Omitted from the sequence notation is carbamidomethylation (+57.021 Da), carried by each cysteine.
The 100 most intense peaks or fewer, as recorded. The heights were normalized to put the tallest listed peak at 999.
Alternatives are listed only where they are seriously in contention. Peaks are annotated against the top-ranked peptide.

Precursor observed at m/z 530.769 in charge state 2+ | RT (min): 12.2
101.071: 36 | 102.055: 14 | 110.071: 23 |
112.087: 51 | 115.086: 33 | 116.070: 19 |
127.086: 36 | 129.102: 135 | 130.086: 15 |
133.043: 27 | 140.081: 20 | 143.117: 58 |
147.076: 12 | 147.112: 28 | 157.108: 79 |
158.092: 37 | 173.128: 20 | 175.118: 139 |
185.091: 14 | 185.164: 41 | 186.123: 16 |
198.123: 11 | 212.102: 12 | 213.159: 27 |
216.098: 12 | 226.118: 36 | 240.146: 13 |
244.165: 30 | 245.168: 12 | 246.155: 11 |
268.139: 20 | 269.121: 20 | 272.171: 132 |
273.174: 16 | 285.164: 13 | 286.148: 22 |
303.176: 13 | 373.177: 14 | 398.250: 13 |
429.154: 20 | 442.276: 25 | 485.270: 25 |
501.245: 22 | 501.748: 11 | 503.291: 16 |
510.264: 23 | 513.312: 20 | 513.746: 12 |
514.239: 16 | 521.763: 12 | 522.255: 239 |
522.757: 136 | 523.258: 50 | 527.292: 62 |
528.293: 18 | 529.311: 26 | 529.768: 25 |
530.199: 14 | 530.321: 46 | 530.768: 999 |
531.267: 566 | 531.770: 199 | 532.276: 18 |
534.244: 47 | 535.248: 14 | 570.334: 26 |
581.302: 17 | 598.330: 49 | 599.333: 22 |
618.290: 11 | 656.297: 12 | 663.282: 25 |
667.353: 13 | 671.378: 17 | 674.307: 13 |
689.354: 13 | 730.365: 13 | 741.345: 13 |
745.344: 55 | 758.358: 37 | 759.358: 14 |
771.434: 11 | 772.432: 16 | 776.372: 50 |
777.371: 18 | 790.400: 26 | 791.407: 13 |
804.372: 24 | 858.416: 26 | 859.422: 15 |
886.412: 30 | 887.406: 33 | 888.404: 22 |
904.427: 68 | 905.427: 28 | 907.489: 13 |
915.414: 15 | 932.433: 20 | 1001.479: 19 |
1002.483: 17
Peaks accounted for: 175.118 (y1+ +R) | 303.176 (y2+ +Q) | 534.244 (y4+ +AC) | 663.282 (y5+ +E) | 776.372 (y6+ +L) | 904.427 (y7+ +Q) | 285.164 (b2+ +RQ) | 398.250 (b3+ +L) | 527.292 (b4+ +E) | 598.330 (b5+ +A) | 758.358 (b6+ +C) | 886.412 (b7+ +Q) | 157.108 (y1-H2O+) | 158.092 (y1-NH3+) | 286.148 (y2-NH3+) | 887.406 (y7-NH3+) | 268.139 (b2-NH3+) | 510.264 (b4-NH3+) | 581.302 (b5-NH3+) | 570.334 (a5+) | 730.365 (a6+) | 521.763 (parent-H2O++) | 522.255 (parent-NH3++) | 530.768 (parent++) | 101.071 (Q immonium) | 102.055 (E immonium) | 112.087 (R-NH3 immonium) | 133.043 (C(cam) immonium) | 522.757 (parent-NH3++ M+1) | 523.258 (parent-NH3++ M+2) | 528.293 (b4+ M+1) | 531.267 (parent++ M+1) | 531.770 (parent++ M+2) | 532.276 (parent++ M+3) | 535.248 (y4+ M+1) | 599.333 (b5+ M+1) | 759.358 (b6+ M+1) | 777.371 (y6+ M+1) | 888.404 (y7-NH3+ M+1) | 905.427 (y7+ M+1)
Peptide: RQLEACQR
Est. probability: 99%
Mods: only the fixed ones; Elemental formula: C41H73N17O14S; Calculated mass: 1059.5244 Da; Backbone bonds with an ion: 7 of 7; Protein match: 2'-5'-oligoadenylate synthase 1 (OAS1, P00973); Position in protein: 104-111; Taxon: Homo sapiens; Measured neutral mass: 1059.523 Da

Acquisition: Origin (species): Homo sapiens. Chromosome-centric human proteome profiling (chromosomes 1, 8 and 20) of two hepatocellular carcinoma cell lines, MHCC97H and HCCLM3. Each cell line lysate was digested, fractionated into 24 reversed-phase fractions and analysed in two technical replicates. Sample conditions: run type: fraction series; strain: MHCC97H; material: cells; health: hepatocellular carcinoma; method: Q Exactive, data-dependent LC-MS/MS. The data were collected using HCD fragmentation.